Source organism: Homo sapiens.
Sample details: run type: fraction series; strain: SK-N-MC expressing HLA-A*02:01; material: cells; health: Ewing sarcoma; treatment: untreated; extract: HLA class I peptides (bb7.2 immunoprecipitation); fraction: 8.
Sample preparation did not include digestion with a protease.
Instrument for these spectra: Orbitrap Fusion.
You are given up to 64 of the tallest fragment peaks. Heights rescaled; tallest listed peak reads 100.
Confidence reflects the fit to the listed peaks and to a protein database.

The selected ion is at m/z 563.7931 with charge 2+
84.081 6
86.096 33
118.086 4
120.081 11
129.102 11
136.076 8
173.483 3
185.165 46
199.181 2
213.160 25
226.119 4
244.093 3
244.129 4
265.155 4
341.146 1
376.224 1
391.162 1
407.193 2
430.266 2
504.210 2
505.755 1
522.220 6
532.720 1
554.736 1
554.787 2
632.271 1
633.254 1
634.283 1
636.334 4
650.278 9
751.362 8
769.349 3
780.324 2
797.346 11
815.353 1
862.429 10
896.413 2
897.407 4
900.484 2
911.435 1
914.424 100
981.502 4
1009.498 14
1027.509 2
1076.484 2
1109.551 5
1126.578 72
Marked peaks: 118.086 y1, 265.155 y2, 636.334 y5, 751.362 y6, 914.424 y7, 1027.509 y8, 213.160 b2, 376.224 b3, 862.429 b7, 1009.498 b8, 896.413 y7-H2O, 897.407 y7-NH3, 185.165 a2, 981.502 a8, 554.787 parent-H2O++, 1126.578 parent, 244.093 internal DQ, 244.129 internal DK, 391.162 internal DQF, 407.193 internal YDK, 522.220 internal YDKD, 84.081 Imm-K-NH3, 86.096 Imm-L/I, 120.081 Imm-F, 136.076 Imm-Y
Assignment: VIYDKDQFV (prob. 99%)
Mods: none; Formula: C53H79N11O16; Calculated mass: 1125.5706 Da; From protein: Diphthamide biosynthesis protein 3 (DPH3, Q96FX2); Taxon: Homo sapiens; Neutral mass: 1125.572 Da; Order taken from the database: K5-Q7